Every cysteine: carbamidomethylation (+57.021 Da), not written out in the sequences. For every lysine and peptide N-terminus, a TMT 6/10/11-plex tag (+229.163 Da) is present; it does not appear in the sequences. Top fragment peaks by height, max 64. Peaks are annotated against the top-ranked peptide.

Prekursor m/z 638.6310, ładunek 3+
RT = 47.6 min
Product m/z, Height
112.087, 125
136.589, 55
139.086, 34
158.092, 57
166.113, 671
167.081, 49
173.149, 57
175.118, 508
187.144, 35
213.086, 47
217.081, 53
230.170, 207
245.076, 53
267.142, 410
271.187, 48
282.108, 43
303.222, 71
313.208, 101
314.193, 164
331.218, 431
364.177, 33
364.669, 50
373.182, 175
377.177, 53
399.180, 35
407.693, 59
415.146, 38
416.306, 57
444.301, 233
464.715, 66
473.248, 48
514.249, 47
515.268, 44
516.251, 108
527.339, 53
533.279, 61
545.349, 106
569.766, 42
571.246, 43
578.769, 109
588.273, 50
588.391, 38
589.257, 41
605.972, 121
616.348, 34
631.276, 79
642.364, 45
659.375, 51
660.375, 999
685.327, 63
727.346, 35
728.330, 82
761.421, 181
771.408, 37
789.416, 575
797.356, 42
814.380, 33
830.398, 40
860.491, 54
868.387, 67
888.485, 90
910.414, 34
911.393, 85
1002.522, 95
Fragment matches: 175.118 [y1 +R]; 166.113 [y2^2 +R]; 533.279 [y4 +SD]; 267.142 [y4^2]; 373.182 [y6^2 +PD]; 331.218 [b1 +T]; 444.301 [b2 +L]; 545.349 [b3 +T]; 660.375 [b4 +D]; 789.416 [b5 +E]; 888.485 [b6 +V]; 1002.522 [b7 +N]; 158.092 [y1-NH3]; 313.208 [y2-H2O]; 314.193 [y2-NH3]; 515.268 [y4-H2O]; 516.251 [y4-NH3]; 631.276 [y5-NH3]; 727.346 [y6-H2O]; 728.330 [y6-NH3]; 364.177 [y6-H2O^2]; 364.669 [y6-NH3^2]; 814.380 [y7-H3PO4]; 407.693 [y7-H3PO4^2]; 464.715 [y8-H3PO4^2]; 514.249 [y9-H3PO4^2]; 578.769 [y10-H3PO4^2]; 527.339 [b3-H2O]; 642.364 [b4-H2O]; 771.408 [b5-H2O]; 303.222 [a1]; 416.306 [a2]; 761.421 [a5]; 860.491 [a6]; 605.972 [precursor-H3PO4^3]; 213.086 [internal-PD]; 217.081 [internal-TD]; 245.076 [internal-DE]; 415.146 [internal-PDSD]; 571.246 [internal-PDSDR]; 112.087 [R-NH3 immonium]; 230.170 [tag ion]
Leading candidate: TLTDEVNS[Phospho]PDSDRR
Estimated probability: 99%
Mass error: -1.0 ppm; Matched intensity: 86%; Organism: Homo sapiens

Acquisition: Sample organism: Homo sapiens. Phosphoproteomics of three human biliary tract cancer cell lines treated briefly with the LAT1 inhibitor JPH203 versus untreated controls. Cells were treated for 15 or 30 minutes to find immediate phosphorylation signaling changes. Sample details: material: biliary tract cancer cells; strain: KKU-100; time: 15 min; extract: Fe(III)-IMAC phosphopeptide enrichment. The peptides result from digestion with trypsin. The data come from Q Exactive.